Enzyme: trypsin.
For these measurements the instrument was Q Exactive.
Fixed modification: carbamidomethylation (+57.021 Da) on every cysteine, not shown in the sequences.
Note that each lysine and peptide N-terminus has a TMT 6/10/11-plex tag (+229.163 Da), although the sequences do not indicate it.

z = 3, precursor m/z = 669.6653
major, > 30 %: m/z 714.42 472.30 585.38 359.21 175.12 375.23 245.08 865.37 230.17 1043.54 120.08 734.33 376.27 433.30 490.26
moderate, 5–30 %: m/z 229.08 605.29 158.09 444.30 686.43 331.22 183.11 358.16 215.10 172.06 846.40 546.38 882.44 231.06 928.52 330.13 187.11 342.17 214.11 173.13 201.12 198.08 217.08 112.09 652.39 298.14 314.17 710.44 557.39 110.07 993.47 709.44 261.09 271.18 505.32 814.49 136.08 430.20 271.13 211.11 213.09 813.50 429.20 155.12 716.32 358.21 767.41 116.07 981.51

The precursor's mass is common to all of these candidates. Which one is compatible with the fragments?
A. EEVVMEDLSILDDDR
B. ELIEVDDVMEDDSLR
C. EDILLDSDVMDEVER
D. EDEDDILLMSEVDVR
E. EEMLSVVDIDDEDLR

Result: B, ELIEVDDVMEDDSLR. Matches (b and y ions) = 2 for A, 13 for B, 4 for C, 2 for D and 2 for E.

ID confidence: almost certain, 99%
Matched peaks: 112.09 -> imm(R-NH3), 158.09 -> y1-NH3+, 173.13 -> internal SL-CO, 175.12 -> y1+, 183.11 -> internal SL-H2O, 187.11 -> internal VD-CO, 201.12 -> internal SL, 215.10 -> internal VD, 217.08 -> internal ED-CO, 230.17 -> whole tag, 231.06 -> internal DD, 245.08 -> internal ED, 261.09 -> internal ME, 271.18 -> y2-NH3+, 330.13 -> internal VDD, 331.22 -> a1+, 358.21 -> y3-NH3+, 359.21 -> b1+, 375.23 -> y3+, 429.20 -> internal VDDV, 444.30 -> a2+, 472.30 -> b2+, 490.26 -> y4+, 557.39 -> a3+, 585.38 -> b3+, 605.29 -> y5+, 686.43 -> a4+, 714.42 -> b4+, 716.32 -> y6-H2O+, 734.33 -> y6+, 813.50 -> b5+, 865.37 -> y7+, 928.52 -> b6+, 1043.54 -> b7+